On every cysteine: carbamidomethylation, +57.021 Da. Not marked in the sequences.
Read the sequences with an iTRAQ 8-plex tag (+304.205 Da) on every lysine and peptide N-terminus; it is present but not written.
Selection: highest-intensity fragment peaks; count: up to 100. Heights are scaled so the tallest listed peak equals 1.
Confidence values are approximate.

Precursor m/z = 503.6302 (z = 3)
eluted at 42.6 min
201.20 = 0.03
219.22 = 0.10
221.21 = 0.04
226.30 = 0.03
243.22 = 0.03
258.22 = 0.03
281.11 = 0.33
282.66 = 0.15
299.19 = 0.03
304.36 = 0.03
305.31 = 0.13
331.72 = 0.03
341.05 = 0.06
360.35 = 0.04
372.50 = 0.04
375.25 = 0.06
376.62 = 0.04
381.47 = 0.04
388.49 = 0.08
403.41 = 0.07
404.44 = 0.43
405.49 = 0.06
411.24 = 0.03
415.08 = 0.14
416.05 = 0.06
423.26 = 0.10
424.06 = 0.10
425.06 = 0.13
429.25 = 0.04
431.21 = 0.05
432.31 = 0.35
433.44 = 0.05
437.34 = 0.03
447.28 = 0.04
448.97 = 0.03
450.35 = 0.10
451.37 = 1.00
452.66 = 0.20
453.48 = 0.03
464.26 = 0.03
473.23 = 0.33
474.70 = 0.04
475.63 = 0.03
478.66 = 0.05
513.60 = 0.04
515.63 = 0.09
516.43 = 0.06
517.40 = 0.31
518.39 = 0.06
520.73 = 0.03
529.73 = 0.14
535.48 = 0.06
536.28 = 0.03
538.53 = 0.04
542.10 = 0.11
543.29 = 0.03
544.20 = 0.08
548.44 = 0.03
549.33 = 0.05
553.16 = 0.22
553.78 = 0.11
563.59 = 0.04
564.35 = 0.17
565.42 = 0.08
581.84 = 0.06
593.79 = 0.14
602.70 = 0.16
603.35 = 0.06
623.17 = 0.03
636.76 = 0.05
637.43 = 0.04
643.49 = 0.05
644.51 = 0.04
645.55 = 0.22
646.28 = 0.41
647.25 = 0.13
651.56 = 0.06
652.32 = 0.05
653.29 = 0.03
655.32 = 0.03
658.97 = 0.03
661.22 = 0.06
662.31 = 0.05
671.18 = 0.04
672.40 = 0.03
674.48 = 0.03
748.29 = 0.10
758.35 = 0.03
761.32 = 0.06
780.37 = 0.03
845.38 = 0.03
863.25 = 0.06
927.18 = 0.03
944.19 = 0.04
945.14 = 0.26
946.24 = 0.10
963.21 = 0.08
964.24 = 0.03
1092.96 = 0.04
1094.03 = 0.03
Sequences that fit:
#1 VLEDSD[Dehydrated]LK (0.75)
#2 VLEDS[Dehydrated]DLK (0.10)
The peaks do not settle the modification site.
Measured neutral mass: 1507.869 Da
Annotated peaks under the best match: y2++ (282.66), b1+ (404.44), b1+ isotope (405.49), y5-H2O++ (423.26), b5++ (425.06), y5++ (432.31), y1+ (451.37), b6++ (473.23), b2+ (517.40), b2+ isotope (518.39), b7++ (529.73), y7++ (553.16), y2+ (564.35), y2+ isotope (565.42), b3+ (646.28), b3+ isotope (647.25), y4+ (748.29), b4+ (761.32)

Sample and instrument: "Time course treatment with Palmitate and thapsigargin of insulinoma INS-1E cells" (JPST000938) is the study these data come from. Source organism: Rattus rattus. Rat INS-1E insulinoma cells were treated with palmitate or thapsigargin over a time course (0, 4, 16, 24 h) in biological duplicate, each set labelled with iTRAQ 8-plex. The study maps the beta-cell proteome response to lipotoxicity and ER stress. Peptides were generated by digestion with trypsin. Recorded with CID fragmentation (instrument: LTQ Orbitrap Velos). Low-resolution MS/MS; allow 0.5 m/z on fragment masses.